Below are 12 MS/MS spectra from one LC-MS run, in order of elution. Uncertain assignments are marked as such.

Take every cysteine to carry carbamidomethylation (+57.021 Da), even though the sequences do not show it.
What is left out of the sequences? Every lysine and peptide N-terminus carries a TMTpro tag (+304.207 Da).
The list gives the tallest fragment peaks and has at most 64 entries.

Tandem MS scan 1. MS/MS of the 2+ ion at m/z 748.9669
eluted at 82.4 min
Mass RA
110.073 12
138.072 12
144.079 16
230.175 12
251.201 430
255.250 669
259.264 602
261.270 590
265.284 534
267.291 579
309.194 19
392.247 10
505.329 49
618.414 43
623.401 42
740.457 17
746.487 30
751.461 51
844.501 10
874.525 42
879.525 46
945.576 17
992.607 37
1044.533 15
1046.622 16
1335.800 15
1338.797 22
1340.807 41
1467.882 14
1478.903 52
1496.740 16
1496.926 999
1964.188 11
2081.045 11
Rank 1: SIIQQATK (high, 90%)
Share of listed intensity explained: 28%
Backbone bonds with an ion: 7 of 7
Explained peaks: b1 392.25, b2 505.33, b3 618.41, y3 623.40, parent-NH3(2+) 740.46, b4 746.49, y4 751.46, b5 874.53, y5 879.53, b6 945.58, y6 992.61, b7 1046.62, parent 1496.93

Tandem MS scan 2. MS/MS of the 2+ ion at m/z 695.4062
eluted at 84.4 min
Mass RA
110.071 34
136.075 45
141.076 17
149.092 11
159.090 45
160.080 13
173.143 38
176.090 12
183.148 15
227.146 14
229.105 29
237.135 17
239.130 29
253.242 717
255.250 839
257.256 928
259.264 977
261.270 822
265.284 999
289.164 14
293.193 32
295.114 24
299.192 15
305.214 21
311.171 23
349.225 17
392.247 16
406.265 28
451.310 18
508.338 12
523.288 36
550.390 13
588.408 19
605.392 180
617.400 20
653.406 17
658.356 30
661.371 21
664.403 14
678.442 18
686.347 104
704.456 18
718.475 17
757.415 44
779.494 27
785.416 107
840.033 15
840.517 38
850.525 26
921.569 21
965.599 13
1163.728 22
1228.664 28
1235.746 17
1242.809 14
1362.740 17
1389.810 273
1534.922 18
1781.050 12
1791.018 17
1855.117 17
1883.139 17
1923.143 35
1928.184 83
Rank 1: SMYVPGK (low, 45%) / another sequence or form (low, 55%)
Explained peaks: imm(Y) 136.08, tag ion 305.21, b1 392.25, y2 508.34, b2 523.29, y3 605.39, a3 658.36, b3 686.35, y4 704.46, b4 785.42

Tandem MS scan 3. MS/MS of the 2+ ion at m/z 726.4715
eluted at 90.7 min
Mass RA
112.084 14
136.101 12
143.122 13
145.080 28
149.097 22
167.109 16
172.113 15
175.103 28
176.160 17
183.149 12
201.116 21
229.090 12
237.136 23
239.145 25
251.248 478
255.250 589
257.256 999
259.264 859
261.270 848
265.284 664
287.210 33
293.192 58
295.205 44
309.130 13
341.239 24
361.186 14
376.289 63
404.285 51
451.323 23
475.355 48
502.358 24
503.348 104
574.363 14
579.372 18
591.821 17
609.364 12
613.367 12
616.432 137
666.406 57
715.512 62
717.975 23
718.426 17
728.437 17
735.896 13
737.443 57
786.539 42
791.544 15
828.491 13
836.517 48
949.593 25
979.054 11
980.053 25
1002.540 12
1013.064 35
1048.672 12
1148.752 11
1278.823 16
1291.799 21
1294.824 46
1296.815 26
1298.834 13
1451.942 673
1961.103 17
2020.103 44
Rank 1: VVIVASQK (high, 90%)
Share of listed intensity explained: 21%
Backbone bonds with an ion: 7 of 7
Explained peaks: a1 376.29, b1 404.29, y1 451.32, a2 475.36, b2 503.35, y2 579.37, b3 616.43, y3 666.41, b4 715.51, parent-NH3(2+) 717.98, y4 737.44, b5 786.54, y5 836.52, y6 949.59, y7 1048.67, parent 1451.94

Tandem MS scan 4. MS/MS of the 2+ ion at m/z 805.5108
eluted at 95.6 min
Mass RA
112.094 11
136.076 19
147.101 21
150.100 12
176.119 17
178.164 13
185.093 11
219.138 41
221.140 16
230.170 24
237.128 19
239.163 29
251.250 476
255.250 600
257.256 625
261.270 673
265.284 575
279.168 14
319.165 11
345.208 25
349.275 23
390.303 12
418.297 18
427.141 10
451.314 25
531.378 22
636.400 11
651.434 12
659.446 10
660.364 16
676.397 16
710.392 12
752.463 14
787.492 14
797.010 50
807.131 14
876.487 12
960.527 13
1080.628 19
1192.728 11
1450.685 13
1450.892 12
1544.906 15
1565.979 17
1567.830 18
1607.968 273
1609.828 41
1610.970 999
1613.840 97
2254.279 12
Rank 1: LIQQATTVK (low, 55%) / another sequence or form (low, 45%)
Explained peaks: a1 390.30, b1 418.30, y1 451.31, b2 531.38, y3 651.43, b3 659.45, b4 787.49, parent-NH3(2+) 797.01, y8 1192.73

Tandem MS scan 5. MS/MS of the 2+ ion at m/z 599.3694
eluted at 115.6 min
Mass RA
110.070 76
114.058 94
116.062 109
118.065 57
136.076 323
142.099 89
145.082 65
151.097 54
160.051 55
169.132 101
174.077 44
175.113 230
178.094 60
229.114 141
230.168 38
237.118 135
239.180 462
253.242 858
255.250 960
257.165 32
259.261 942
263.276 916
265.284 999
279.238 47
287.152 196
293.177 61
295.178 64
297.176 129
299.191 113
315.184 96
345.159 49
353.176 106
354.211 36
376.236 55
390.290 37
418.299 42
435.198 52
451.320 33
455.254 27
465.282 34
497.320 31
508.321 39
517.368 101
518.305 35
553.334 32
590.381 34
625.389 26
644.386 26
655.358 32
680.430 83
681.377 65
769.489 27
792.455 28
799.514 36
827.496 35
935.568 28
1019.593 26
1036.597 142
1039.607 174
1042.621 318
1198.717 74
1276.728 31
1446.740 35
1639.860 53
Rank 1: IVYFPVR (very low, 35%) / another sequence or form (moderate, 65%)
Explained peaks: imm(Y) 136.08, y2-NH3 257.17, y3-NH3 354.21, b1 418.30, b2 517.37, y4 518.31, b3 680.43, y5 681.38, b4 827.50

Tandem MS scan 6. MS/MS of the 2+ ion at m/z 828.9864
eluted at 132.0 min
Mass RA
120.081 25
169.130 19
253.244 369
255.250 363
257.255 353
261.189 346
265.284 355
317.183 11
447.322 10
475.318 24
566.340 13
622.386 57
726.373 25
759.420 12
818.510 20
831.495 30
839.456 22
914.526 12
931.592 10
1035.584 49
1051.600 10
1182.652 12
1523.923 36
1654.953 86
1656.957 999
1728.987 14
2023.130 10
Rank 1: GIFPVLCKD (high, 90%)
Share of listed intensity explained: 40%
Backbone bonds with an ion: 6 of 8
Explained peaks: imm(F) 120.08, a2 447.32, b2 475.32, y2 566.34, b3 622.39, y3 726.37, b5 818.51, y4 839.46, b6 931.59, y6 1035.58, y7 1182.65, b8 1523.92, parent 1656.96

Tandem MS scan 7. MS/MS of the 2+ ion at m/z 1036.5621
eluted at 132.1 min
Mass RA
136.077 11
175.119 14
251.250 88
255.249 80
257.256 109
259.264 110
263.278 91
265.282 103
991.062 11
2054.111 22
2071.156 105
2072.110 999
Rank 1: CSSSLLALQSAYQAIR (low, 60%) / another sequence or form (low, 40%)
Explained peaks: imm(Y) 136.08, y1 175.12, parent 2072.11

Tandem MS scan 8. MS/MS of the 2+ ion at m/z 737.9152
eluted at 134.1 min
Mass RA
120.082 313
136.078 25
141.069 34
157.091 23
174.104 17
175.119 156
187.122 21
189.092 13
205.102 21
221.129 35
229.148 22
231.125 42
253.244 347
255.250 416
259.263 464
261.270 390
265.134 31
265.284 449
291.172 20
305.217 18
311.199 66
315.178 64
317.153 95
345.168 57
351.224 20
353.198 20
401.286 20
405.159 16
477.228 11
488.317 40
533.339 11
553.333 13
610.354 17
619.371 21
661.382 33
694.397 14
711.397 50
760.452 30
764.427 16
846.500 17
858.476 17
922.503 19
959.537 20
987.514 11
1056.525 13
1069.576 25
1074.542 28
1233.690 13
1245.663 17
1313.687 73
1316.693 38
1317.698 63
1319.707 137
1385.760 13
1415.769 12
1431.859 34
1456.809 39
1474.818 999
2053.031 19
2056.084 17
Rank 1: TFGTFESILR (high, 90%)
Share of listed intensity explained: 34%
Backbone bonds with an ion: 8 of 9
Species: Cricetulus griseus
Explained peaks: imm(F) 120.08, y1 175.12, tag ion 305.22, y3 401.29, y4 488.32, b2 553.33, b3 610.35, b4 711.40, y6 764.43, b5 858.48, y8 922.50, b6 987.51, b7-H2O 1056.53, y9 1069.58, b7 1074.54, parent 1474.82

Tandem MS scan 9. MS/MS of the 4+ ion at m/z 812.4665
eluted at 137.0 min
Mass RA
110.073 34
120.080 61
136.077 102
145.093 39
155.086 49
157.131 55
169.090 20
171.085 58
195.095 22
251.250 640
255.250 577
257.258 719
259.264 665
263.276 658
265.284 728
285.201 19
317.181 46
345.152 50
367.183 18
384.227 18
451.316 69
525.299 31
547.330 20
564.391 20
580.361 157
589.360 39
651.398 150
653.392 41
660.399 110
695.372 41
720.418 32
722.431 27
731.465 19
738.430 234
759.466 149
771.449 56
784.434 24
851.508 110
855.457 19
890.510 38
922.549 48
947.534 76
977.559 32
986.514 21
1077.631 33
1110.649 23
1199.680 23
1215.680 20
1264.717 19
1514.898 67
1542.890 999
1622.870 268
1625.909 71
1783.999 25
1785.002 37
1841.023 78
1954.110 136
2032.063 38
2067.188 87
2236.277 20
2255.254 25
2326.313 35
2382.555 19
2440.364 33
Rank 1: not identified

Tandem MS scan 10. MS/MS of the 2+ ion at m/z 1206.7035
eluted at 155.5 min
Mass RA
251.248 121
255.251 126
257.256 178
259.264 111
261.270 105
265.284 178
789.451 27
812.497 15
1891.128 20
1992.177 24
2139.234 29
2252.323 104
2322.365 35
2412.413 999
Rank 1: QIFGEAIKQPGITFIAA (high, 90%)
Share of listed intensity explained: 59%
Backbone bonds with an ion: 5 of 16
Species: Cricetulus griseus
Explained peaks: y8 789.45, b9(2+) 812.50, b12 1891.13, b13 1992.18, b14 2139.23, b15 2252.32, parent 2412.41

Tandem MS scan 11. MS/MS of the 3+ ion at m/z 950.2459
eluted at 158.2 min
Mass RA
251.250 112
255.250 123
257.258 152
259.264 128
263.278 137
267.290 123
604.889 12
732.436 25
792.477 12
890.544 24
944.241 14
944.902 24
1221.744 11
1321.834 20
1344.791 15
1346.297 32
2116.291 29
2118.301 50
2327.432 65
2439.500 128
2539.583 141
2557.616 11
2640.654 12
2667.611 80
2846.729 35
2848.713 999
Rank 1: LNKPFLFDTKPLIVQY (high, 85%) / another sequence or form (very low, 15%)
Share of listed intensity explained: 54%
Backbone bonds with an ion: 7 of 15
Explained peaks: b5(2+) 604.89, y6 732.44, b8(2+) 792.48, parent-H2O(3+) 944.24, b6 1321.83, b12 2327.43, b14 2539.58, b15 2667.61, parent 2848.71

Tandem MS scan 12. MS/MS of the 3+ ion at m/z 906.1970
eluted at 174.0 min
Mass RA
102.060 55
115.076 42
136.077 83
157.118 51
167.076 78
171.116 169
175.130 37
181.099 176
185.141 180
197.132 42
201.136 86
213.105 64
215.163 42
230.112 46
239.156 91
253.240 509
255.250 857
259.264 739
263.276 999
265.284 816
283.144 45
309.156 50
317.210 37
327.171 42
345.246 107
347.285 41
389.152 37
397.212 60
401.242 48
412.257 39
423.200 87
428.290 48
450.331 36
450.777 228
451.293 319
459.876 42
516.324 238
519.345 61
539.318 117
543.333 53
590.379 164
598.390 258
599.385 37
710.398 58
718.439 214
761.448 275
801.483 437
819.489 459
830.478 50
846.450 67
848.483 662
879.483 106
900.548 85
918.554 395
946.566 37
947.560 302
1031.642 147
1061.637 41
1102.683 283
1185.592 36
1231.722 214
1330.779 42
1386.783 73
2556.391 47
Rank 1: TLAQTVLAEVPTQLVSYFK (very high, 99%)
Share of listed intensity explained: 38%
Backbone bonds with an ion: 13 of 18
Species: Cricetulus griseus
Explained peaks: imm(Y) 136.08, b2 519.35, int(PTQLV) 539.32, b3 590.38, y2 598.39, b4 718.44, y3 761.45, b5-H2O 801.48, b5 819.49, y4-H2O 830.48, y4 848.48, b6-H2O 900.55, b6 918.55, y5 947.56, b7 1031.64, b8 1102.68, b9 1231.72, b10 1330.78, y9 1386.78

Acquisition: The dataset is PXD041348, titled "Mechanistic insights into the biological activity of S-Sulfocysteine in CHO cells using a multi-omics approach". The sample is from Cricetulus griseus. Sample details: run type: fraction series; strain: CHO-K1 GS; material: cells; extract: tryptic peptides, high pH reversed-phase fraction; fraction: fraction 4. Enzyme used for proteolysis: trypsin. MS instrument: timsTOF Pro.